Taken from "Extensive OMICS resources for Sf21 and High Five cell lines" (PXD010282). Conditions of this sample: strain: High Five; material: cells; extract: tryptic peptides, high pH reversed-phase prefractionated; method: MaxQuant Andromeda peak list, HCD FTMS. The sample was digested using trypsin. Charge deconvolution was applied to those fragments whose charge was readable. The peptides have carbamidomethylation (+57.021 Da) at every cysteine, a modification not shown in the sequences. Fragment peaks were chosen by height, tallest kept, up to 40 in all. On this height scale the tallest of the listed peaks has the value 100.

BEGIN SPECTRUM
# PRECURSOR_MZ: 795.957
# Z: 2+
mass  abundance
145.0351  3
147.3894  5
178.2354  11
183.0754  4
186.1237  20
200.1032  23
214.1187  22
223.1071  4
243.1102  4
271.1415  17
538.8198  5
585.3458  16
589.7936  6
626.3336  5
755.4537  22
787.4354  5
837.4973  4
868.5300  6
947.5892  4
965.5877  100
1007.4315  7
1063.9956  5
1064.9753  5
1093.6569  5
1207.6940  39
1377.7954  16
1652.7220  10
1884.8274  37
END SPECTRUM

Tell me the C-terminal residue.
It is lysine (K).

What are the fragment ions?
y5+ at 585.3458, y7+ +GI at 755.4537, y8+ +I at 868.5300, y9+ +P at 965.5877, y10+ +Q at 1093.6569, y11+ +N at 1207.6940, y13+ +GL at 1377.7954, b2+ +NV at 214.1187, b3+ +G at 271.1415, b6+ +LNQ at 626.3336, y10-NH3++ at 538.8198, a2+ at 186.1237, prec-NH3++ at 787.4354, NQ internal at 243.1102

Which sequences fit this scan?
NVGLNQPIGIGQRPK
Posterior probability: 0.99